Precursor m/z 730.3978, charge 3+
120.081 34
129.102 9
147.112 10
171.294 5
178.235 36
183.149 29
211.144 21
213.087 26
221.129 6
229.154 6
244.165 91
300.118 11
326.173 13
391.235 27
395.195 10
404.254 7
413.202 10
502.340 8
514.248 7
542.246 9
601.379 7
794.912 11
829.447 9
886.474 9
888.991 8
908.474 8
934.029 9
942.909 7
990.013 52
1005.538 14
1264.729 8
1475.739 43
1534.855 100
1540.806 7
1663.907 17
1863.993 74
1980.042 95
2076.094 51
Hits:
1. LPDSIEPRPIPMQNPIFPK	firm, 99%
Mods: none
Chemical formula: C101H161N25O27S
Mass error: +0.1 ppm
Explained intensity: 71%
Bonds covered: 12 of 18
Taxon: Trichoplusia ni
Observed mass: 2188.172 Da
Stretches of unproven order: P7-R8, I10-N14, P15-I16
Peak assignments: imm(F) = 120.081, y1-H2O = 129.102, y1 = 147.112, a2 = 183.149, b2 = 211.144, internal-PD = 213.087, y2 = 244.165, internal-PDS = 300.118, b3 = 326.173, y3 = 391.235, b4-H2O = 395.195, b4 = 413.202, internal-PDSIE = 542.246, y5 = 601.379, b14^2+ = 794.912, y15^2+ = 888.991, b8 = 908.474, y17^2+ = 990.013, b9 = 1005.538, y13 = 1534.855, y14 = 1663.907, y16 = 1863.993, y18 = 2076.094

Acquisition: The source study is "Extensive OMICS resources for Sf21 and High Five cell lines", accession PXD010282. Organisms in this study: Spodoptera frugiperda and Trichoplusia ni. Sample conditions: strain: High Five; material: cells; extract: tryptic peptides, high pH reversed-phase prefractionated; method: MaxQuant Andromeda peak list, HCD FTMS. The proteins had been digested by trypsin. Fragment m/z values are singly charged equivalents where a charge could be assigned, and as recorded otherwise.